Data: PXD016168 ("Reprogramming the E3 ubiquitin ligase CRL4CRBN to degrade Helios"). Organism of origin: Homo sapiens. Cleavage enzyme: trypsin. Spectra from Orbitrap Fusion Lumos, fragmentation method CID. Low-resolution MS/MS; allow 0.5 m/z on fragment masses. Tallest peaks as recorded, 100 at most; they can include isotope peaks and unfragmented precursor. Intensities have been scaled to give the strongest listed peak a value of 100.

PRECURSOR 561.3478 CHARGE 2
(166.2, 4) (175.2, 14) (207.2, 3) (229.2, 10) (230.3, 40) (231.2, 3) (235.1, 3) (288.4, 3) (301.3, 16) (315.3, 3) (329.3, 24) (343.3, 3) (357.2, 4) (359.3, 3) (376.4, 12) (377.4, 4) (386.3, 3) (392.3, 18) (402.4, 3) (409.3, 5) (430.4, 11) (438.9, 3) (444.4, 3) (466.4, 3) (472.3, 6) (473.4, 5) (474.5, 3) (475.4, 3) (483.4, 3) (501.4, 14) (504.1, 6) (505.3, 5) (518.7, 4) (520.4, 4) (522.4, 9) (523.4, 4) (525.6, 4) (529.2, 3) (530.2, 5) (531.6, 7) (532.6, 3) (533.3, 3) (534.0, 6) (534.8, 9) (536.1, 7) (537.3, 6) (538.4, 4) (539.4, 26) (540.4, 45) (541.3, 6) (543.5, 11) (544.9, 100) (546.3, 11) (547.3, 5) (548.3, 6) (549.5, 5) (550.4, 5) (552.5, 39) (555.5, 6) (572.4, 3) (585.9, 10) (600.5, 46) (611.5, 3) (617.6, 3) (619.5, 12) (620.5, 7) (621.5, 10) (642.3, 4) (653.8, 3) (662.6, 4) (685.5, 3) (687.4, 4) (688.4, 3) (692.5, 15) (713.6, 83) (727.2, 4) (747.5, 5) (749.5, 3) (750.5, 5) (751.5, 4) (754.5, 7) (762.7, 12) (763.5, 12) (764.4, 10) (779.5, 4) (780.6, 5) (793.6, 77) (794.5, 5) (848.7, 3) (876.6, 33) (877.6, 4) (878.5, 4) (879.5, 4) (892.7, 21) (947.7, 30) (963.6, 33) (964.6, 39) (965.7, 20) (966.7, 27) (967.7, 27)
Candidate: [TMT6plex]-VTAVIYAR (firm, 99%)
Modifications: a TMT 6/10/11-plex tag on the N-terminus
Calculated monoisotopic mass: 1120.6807 Da
Precursor error: +0.3 ppm
Intensity explained: 40%
Order taken from the database: none
Marked peaks: 175.2 = y1+, 229.2 = y2-NH3+, 301.3 = a1+, 329.3 = b1+, 392.3 = y3-NH3+, 402.4 = a2+, 409.3 = y3+, 430.4 = b2+, 483.4 = b3-H2O+, 501.4 = b3+, 522.4 = y4+, 523.4 = y4+ isotope, 552.5 = prec-H2O++, 600.5 = b4+, 621.5 = y5+, 692.5 = y6+, 713.6 = b5+, 793.6 = y7+, 794.5 = y7+ isotope, 876.6 = b6+, 877.6 = b6+ isotope, 947.7 = b7+